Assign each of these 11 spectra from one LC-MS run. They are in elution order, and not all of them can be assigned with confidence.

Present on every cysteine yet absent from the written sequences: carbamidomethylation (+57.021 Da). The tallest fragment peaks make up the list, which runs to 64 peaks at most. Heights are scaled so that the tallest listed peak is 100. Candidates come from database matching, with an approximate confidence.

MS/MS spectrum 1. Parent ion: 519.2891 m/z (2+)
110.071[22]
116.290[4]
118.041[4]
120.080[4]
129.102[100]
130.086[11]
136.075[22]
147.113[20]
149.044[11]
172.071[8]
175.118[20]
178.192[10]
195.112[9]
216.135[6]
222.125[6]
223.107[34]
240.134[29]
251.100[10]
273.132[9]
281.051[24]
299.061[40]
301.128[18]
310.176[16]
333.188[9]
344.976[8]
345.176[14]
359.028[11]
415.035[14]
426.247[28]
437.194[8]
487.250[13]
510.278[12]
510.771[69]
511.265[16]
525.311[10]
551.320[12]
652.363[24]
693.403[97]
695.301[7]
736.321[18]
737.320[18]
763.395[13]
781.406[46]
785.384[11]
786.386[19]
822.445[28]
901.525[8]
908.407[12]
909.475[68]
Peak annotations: 175.118 y1+; 426.247 y4+; 525.311 y5+; 693.403 y7+; 822.445 y8+; 909.475 y9+; 216.135 b2+; 345.176 b3+; 510.771 parent-NH3++
Sequences that fit:
- KSEPAVGPPR, probability 99%
Modifications: none
Chemical formula: C45H76N14O14
Monoisotopic mass: 1036.5665 Da
Precursor mass error: -2.8 ppm
Species: Homo sapiens
Neutral mass: 1036.564 Da

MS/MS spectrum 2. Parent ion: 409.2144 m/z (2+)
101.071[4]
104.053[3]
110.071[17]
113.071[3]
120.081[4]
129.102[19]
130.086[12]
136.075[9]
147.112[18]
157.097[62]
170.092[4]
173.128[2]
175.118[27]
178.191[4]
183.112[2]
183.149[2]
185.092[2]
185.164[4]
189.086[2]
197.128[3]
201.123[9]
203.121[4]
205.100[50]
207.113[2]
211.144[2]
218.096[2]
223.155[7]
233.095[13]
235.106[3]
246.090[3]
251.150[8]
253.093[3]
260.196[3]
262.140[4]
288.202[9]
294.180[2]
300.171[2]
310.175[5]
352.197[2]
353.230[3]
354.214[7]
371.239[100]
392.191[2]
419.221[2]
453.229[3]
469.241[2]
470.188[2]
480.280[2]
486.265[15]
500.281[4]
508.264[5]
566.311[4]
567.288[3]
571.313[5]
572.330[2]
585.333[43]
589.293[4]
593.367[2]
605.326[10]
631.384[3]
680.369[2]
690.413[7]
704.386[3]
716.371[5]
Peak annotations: 175.118 y1+; 371.239 y3+; 486.265 y4+; 585.333 y5+; 716.371 y6+; 233.095 b2+; 353.230 y3-H2O+; 354.214 y3-NH3+; 469.241 y4-NH3+; 205.100 a2+; 197.128 internal-PV; 104.053 immonium M
Sequences that fit:
- TMVDPVR, probability 99%
Modifications: none
Chemical formula: C34H60N10O11S
Monoisotopic mass: 816.4164 Da
Precursor mass error: -2.6 ppm
Species: Homo sapiens
Neutral mass: 816.414 Da

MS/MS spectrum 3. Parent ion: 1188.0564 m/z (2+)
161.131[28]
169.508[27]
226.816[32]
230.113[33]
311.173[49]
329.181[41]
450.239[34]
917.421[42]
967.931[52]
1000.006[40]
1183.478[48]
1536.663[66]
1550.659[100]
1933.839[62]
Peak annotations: 1183.478 y11+; 1550.659 y15+; 1933.839 y19+; 230.113 b3+; 329.181 b4+; 311.173 b4-H2O+
Sequences that fit:
- GATVLPANTPGNVGSGKDQCCSGK, probability 60%
Neutral mass: 2374.098 Da

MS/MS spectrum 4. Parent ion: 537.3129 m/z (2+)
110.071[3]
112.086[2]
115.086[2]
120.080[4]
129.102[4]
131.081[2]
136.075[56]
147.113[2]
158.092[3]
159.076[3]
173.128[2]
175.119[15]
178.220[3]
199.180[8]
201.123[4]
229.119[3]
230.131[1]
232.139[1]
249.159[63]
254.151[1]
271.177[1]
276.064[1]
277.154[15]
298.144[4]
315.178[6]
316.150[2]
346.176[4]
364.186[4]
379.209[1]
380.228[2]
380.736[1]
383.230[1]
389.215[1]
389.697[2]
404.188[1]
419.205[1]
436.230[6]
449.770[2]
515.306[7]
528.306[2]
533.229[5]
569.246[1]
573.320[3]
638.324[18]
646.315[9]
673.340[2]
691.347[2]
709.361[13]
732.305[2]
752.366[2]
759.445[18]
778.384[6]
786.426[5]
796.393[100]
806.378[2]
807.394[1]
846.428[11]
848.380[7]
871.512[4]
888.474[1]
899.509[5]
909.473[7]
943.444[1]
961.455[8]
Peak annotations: 175.119 y1+; 759.445 y7+; 380.228 y7++; 159.076 b2+; 315.178 b3+; 673.340 b7+; 786.426 b8+; 899.509 b9+; 158.092 y1-NH3+; 271.177 y2-NH3+; 449.770 y8-NH3++; 131.081 a2+; 871.512 a9+; 528.306 parent-H2O++; 112.086 immonium R-NH3; 120.080 immonium F
Sequences that fit:
- TGRPFGGLIR, probability 90%
Modifications: none
Chemical formula: C48H80N16O12
Monoisotopic mass: 1072.6142 Da
Precursor mass error: -2.7 ppm
Species: Homo sapiens
Neutral mass: 1072.611 Da
Another precursor seems to contribute: YLSATTGFGR (2+, m/z 536.77): 232.139 y2+; 277.154 b2+; 364.186 b3+; 379.209 y3+; 436.230 y4+; 638.324 y6+; 709.361 y7+; 796.393 y8+; 909.473 y9+

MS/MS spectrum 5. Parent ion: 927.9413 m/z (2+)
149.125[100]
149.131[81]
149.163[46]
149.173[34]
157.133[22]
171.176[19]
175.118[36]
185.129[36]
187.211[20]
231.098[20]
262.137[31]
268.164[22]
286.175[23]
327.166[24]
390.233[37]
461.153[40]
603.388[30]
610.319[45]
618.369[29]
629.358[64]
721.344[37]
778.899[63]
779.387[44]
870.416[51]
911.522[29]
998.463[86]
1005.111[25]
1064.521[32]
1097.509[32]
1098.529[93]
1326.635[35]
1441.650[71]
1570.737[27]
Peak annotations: 262.137 y2+; 390.233 y3+; 610.319 y5+; 998.463 y8+; 1097.509 y9+; 185.129 b2+; 286.175 b3+; 721.344 y6-NH3+; 268.164 b3-H2O+; 157.133 a2+; 461.153 internal-TEDD
Sequences that fit:
- IATEDDLVEMQGYKDK, probability 90%
Modifications: none
Chemical formula: C79H127N19O30S
Monoisotopic mass: 1853.8717 Da
Precursor mass error: -2.0 ppm
Species: Homo sapiens
Neutral mass: 1853.868 Da

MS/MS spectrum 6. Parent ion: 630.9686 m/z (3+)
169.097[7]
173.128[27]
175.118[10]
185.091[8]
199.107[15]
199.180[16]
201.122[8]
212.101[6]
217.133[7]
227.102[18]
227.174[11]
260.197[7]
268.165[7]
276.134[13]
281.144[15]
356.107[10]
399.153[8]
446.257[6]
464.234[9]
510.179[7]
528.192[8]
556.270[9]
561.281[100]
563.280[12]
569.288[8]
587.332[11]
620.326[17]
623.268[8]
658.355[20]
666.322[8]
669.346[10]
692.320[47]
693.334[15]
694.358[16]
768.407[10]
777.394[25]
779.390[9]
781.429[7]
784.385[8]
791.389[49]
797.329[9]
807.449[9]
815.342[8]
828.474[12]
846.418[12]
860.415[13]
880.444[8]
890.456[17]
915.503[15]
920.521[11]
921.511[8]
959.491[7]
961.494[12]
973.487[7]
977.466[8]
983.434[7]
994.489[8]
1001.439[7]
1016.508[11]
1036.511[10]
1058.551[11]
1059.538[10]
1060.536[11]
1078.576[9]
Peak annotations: 175.118 y1+; 561.281 y5+; 281.144 y5++; 692.320 y6+; 791.389 y7+; 890.456 y8+; 961.494 y9+; 1058.551 y10+; 1001.439 b10+; 356.107 b3-H2O+; 528.192 b5-H2O+; 815.342 b8-H2O+; 983.434 b10-H2O+; 268.165 internal-PAV
Sequences that fit:
- EEDATLSSPAVVMPTMGR, probability 90%
Modifications: none
Chemical formula: C78H131N21O29S2
Monoisotopic mass: 1889.8863 Da
Precursor mass error: -1.2 ppm
Species: Homo sapiens
Neutral mass: 1889.884 Da

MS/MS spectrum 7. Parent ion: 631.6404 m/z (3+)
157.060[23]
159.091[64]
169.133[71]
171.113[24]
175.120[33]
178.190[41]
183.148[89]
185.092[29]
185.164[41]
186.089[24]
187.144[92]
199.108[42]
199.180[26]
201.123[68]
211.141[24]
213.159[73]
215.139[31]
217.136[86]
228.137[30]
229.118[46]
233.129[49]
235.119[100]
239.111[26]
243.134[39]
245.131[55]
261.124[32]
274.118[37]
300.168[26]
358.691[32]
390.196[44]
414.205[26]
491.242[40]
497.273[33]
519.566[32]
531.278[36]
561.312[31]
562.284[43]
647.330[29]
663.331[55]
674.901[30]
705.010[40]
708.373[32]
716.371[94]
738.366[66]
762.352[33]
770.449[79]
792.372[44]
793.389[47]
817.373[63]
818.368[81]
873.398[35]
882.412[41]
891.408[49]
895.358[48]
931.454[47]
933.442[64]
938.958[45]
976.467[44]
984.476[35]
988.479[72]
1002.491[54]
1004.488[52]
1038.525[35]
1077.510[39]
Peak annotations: 390.196 y3+; 491.242 y4+; 562.284 y5+; 663.331 y6+; 792.372 y7+; 1002.491 y9+; 201.123 b2+; 647.330 b6+; 762.352 b7+; 891.408 b8+; 988.479 b9+; 873.398 b8-H2O+
Sequences that fit:
- LSFGLEDEPLETATKEN, probability 99%
Modifications: none
Chemical formula: C82H129N19O32
Monoisotopic mass: 1891.9051 Da
Precursor mass error: -3.0 ppm
Species: Homo sapiens
Neutral mass: 1891.899 Da

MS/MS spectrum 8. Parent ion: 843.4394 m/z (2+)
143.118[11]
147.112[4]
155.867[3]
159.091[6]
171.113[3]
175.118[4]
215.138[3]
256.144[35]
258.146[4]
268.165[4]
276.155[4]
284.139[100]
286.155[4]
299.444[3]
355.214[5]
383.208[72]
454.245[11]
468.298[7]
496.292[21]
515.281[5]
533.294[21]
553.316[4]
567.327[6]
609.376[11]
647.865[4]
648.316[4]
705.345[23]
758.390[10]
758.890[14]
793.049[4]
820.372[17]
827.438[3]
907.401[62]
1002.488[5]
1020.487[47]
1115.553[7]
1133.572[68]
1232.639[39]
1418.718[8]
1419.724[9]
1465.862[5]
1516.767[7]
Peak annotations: 147.112 y1+; 276.155 y2+; 533.294 y5+; 648.316 y6+; 705.345 y7+; 820.372 y8+; 907.401 y9+; 1020.487 y10+; 1133.572 y11+; 1232.639 y12+; 1418.718 y13+; 758.390 y14++; 171.113 b2+; 268.165 b3+; 454.245 b4+; 553.316 b5+; 258.146 y2-H2O+; 515.281 y5-H2O+; 1115.553 y11-H2O+; 143.118 a2+; 256.144 internal-PW-CO; 284.139 internal-PW; 286.155 internal-WV; 383.208 internal-VPW; 496.292 internal-PWVI; 609.376 internal-PWVIL; 159.091 immonium W; 758.890 y14++ iso1; 1419.724 y13+ iso1
Sequences that fit:
- AVPWVILSDGDGTVEK, probability 99%
Modifications: none
Chemical formula: C76H120N18O25
Monoisotopic mass: 1684.8672 Da
Precursor mass error: -1.8 ppm
Species: Homo sapiens
Neutral mass: 1684.864 Da

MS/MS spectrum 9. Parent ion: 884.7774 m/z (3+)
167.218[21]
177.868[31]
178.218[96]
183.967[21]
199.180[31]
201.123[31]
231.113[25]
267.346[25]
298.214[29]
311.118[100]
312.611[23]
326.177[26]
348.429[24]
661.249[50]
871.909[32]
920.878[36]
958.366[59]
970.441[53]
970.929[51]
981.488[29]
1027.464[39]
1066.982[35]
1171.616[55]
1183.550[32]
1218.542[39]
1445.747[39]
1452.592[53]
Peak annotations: 1445.747 y12+; 1171.616 y20++; 311.118 b2+; 920.878 b15++; 970.441 b16++
Sequences that fit:
- [Acetyl]-MHPDLSPHLHTEECNVLINLLK, probability 60%
Neutral mass: 2651.310 Da

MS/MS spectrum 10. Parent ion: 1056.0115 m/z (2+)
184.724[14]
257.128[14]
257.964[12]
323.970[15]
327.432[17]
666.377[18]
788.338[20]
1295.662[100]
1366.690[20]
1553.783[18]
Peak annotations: 666.377 y6+; 1295.662 y12+; 1366.690 y13+; 257.128 b4+
Sequences that fit:
- GAAGQSSWAPAGQEFASFLTK, probability 60%
Neutral mass: 2110.008 Da

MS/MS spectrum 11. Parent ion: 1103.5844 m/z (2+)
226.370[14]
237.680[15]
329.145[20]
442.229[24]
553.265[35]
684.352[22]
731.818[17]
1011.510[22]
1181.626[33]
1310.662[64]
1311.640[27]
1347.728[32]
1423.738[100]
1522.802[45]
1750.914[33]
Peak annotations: 1011.510 y8+; 1181.626 y10+; 1310.662 y11+; 1423.738 y12+; 1522.802 y13+; 1750.914 y15+; 684.352 b7+; 329.145 internal-GGVD
Sequences that fit:
- ELGGVDLVIEAVFEEMSLKK, probability 90%
Modifications: none
Chemical formula: C99H164N22O32S
Monoisotopic mass: 2205.1603 Da
Precursor mass error: -2.7 ppm
Species: Homo sapiens
Neutral mass: 2205.154 Da

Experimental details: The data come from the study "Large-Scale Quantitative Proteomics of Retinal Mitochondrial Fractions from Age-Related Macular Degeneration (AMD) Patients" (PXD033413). In terms of species, the sample is from Homo sapiens. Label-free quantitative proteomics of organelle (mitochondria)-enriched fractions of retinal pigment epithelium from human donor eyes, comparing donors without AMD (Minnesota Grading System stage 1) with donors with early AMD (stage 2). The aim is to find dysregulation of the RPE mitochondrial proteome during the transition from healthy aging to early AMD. RPE pellets freeze/thawed, differential centrifugation to organelle-enriched fraction; surfactant cocktail extraction, precipitation, on-pellet tryptic digestion; nano-LC (65 cm C18, 180 min) Orbitrap Fusion Lumos DDA, HCD, 240k MS1 (IonStar label-free). Conditions of this sample: material: retinal pigment epithelium, organelle-enriched fraction; clinical group: no AMD (Minnesota Grading System stage 1). Digestion of the proteins employed trypsin. Run on Orbitrap Fusion Lumos.